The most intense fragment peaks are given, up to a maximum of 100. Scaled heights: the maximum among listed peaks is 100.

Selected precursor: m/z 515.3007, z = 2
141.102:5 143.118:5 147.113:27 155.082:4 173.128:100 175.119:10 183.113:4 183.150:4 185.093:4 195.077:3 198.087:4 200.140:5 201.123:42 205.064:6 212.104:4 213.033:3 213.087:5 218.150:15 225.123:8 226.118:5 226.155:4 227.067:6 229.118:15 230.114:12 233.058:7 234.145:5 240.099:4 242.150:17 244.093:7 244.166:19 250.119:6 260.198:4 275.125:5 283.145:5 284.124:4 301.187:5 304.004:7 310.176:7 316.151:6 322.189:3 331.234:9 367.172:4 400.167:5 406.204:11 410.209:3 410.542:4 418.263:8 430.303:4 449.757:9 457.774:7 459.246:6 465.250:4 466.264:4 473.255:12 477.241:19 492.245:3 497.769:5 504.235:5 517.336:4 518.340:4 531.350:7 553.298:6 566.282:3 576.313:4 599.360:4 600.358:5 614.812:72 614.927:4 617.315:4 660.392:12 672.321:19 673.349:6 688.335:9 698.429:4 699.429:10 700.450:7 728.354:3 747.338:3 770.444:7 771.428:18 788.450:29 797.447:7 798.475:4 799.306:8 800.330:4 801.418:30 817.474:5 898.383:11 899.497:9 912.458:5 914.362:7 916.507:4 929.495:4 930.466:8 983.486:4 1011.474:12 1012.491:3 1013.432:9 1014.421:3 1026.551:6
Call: LQQELSALK
Probability correct: 0.99
Alternative assignments: none close
Modified residues: none | Molecular formula: C45H80N12O15 | Intensity explained: 22% | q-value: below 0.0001 | Protein: A-kinase anchoring protein 9 (AKAP9, A0A3Q1MK49) | Species: Bos taurus | Neutral mass: 1028.587 Da | Residues the ladder does not order: none
Annotation: 147.113 y1, 201.123 y4-NH3(2+), 225.123 b2-NH3, 242.150 b2, 260.198 y2, 322.189 y6-NH3(2+), 331.234 y3, 418.263 y4, 449.757 y8-H2O(2+), 531.350 y5, 660.392 y6, 770.444 y7-H2O, 771.428 y7-NH3, 788.450 y7, 916.507 y8

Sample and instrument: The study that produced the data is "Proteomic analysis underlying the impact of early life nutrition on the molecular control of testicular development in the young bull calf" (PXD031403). The sample is from Bos taurus. Sample conditions: material: testes parenchyma. The digestion used trypsin. Instrument used: Q Exactive. Fragmentation used: HCD.